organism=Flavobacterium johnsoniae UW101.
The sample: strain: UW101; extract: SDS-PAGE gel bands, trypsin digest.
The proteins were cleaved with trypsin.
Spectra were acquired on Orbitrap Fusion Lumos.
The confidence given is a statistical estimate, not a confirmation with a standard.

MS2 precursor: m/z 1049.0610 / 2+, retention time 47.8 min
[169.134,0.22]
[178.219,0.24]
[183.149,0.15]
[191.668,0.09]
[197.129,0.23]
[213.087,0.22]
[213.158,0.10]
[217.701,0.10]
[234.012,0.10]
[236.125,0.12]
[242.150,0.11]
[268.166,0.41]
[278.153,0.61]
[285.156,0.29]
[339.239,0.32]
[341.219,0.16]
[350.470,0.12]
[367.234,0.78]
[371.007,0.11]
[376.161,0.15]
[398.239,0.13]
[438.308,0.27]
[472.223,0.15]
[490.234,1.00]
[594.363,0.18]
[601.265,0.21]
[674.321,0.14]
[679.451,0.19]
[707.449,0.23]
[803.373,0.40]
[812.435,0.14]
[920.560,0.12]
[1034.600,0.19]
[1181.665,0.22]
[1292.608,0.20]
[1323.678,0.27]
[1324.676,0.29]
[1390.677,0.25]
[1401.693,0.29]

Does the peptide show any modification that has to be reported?
Negative.

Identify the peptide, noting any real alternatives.
VPLGVQLVNNFINAQPDMK (confidence 98%)

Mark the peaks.
169.134 a2, 197.129 b2, 213.087 int(PD), 213.158 int(LV), 242.150 int(QL), 268.166 int(PLG), 278.153 y2, 285.156 int(GVQ), 339.239 a4, 341.219 int(VQL), 367.234 b4, 376.161 int(NNF), 398.239 int(LGVQ), 472.223 y4-H2O, 490.234 y4, 594.363 b6, 601.265 y5-NH3, 679.451 a7, 707.449 b7, 803.373 y7, 920.560 b9, 1034.600 b10, 1181.665 b11, 1390.677 y12

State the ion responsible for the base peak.
Identity of m/z 490.234: y4 - the last 4 residues (PDMK), charge 1+.